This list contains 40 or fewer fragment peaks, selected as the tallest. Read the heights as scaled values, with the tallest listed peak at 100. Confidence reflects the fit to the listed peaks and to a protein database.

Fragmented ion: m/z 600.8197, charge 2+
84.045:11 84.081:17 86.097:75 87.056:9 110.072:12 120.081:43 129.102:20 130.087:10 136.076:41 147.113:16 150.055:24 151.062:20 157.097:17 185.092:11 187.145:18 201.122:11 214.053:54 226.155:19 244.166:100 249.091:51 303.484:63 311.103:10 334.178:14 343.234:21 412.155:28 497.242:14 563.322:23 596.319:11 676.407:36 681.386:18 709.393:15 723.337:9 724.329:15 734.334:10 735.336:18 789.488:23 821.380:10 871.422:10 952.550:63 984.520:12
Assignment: TM(ox)YLLGYVPK [confident]
Chemical formula: C57H89N11O15S | Calculated mass: 1199.6260 Da | Precursor error: -1.0 ppm | Share of listed intensity explained: 57% | Bonds covered: 7 of 9 | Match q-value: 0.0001 | Protein: Coatomer subunit beta' (beta'COP, O62621) | Position in protein: 562-571 | Precursor neutral mass: 1199.625 Da | Order not fixed by the main ion series: T1-M2, G6-Y7
Fragment ions: 244.166 y2, 86.097 imm(L/I), 952.550 y8, 249.091 b2, 136.076 imm(Y), 676.407 y6, 412.155 b3, 789.488 y7, 563.322 y5, 343.234 y3, 129.102 y1-H2O, 226.155 y2-H2O, 84.081 imm(K-NH3), 147.113 y1, 334.178 internal-LGY, 185.092 b2-CH4SO, 130.087 y1-NH3

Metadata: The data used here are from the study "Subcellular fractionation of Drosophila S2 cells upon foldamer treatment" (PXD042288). Sample from Drosophila melanogaster. Conditions of this sample: material: cultured cells; medium: Schneider's Drosophila medium; time: 48 h. Proteolysis: trypsin. Measured on Q Exactive HF (HCD).